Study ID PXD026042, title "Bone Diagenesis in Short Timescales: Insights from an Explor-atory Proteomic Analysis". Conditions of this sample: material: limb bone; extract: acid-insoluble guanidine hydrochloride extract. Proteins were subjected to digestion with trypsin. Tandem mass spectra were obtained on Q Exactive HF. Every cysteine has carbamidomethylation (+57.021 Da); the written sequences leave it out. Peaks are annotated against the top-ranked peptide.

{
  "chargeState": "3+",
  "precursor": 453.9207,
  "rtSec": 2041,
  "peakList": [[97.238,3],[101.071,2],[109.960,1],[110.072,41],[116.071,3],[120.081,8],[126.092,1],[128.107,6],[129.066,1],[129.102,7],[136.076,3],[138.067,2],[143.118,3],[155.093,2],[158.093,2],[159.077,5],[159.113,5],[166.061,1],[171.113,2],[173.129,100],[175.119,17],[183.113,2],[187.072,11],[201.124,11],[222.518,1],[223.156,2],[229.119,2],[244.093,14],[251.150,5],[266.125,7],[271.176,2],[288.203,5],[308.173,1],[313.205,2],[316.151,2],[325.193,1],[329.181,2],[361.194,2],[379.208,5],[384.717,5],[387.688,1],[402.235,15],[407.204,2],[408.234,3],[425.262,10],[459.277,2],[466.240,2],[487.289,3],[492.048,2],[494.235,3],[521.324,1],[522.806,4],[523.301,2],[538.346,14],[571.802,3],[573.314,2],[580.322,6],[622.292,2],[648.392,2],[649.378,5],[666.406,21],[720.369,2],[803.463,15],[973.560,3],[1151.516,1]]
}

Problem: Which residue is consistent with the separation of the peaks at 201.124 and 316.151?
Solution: Observed 115.027, residue mass 115.027, matched to aspartate (D).

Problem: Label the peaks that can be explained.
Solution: 101.071: Q immonium, 110.072: H immonium, 129.066: internal-AG, 143.118: internal-GL-CO, 158.093: y1-NH3, 159.077: internal-DA-CO, 171.113: internal-GL, 173.129: a2, 175.119: y1, 183.113: b2-H2O, 187.072: internal-DA, 201.124: b2, 223.156: internal-LH-CO, 229.119: internal-LD, 244.093: internal-DAG, 251.150: internal-LH, 266.125: internal-HQ, 271.176: y2-NH3, 288.203: y2, 308.173: internal-GLH, 316.151: b3, 325.193: y5-NH3++, 379.208: internal-LHQ, 402.235: y6++, 408.234: y3-NH3, 425.262: y3, 487.289: y8++, 521.324: y4-NH3, 522.806: y9++, 538.346: y4, 571.802: y10-NH3++, 580.322: y10++, 649.378: y5-NH3, 666.406: y5, 803.463: y6

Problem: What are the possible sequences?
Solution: SLDAGLHQLHIR - 0.99